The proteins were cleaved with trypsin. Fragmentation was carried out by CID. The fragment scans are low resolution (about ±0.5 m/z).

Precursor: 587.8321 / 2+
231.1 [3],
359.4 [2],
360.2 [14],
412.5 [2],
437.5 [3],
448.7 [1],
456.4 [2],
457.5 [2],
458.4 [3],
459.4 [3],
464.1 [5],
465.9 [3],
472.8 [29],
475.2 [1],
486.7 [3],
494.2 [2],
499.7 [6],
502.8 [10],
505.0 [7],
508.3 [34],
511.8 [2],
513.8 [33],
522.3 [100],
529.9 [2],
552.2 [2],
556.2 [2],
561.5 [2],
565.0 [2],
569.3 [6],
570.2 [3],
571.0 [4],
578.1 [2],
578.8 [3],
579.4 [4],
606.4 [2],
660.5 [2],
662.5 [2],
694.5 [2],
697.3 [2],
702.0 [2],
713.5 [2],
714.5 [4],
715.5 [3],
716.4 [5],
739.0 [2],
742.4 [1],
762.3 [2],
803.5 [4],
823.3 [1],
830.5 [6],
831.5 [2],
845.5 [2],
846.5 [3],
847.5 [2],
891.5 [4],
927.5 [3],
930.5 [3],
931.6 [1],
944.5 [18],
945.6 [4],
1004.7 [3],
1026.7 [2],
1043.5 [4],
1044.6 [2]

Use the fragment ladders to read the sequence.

Given a precursor m/z of 587.8321 and a charge of 2+, the neutral mass equals 1173.650 Da.

y series, C-terminal end first, starting from the mass of water plus a proton (19.018):
y2 231.1: +212.1 = a gap that may be D + P, or L/I + V (this step gives no order)
y? 891.5: +660.4 = a gap of unknown composition
y? 1004.7: +113.2 = L/I
Spacing between the final y ion and MH+: 170.0 = a gap that may be A + V, or G + L/I (this step gives no order)

Stepping through the b ions from the N-terminus, beginning from a proton (1.007):
b? 569.3: +568.3 = a gap of unknown composition
b? 716.4: +147.1 = F
b? 830.5: +114.1 = N
b? 944.5: +114.0 = N
b? 1043.5: +99.0 = V
From: last b ion; to: whole peptide (MH+ - H2O); difference: 113.1 = L/I

Across the two ladders, b 569.3 to the complement of y 891.5: 285.1 = a gap that may be E + R, or V + W (this step gives no order)

Partial sequence: (170.0 Da)L(285.1 Da)FNNVL. Read L as L or I.

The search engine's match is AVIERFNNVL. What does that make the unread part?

170.0: AV, 170.106 by calculation
285.1: ER, 285.144 by calculation
Its calculated mass is 1173.651 Da, and the precursor gives 1173.650.

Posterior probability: 99%
Ions assigned:
231.1	y_2 +VL
891.5	y_7
1004.7	y_8 +I
502.8	y_8^2
569.3	b_5
716.4	b_6 +F
830.5	b_7 +N
944.5	b_8 +N
472.8	b_8^2
1043.5	b_9 +V
522.3	b_9^2
927.5	b_8-NH3
578.8	prec-H2O^2
831.5	b_7 iso1
945.6	b_8 iso1
1044.6	b_9 iso1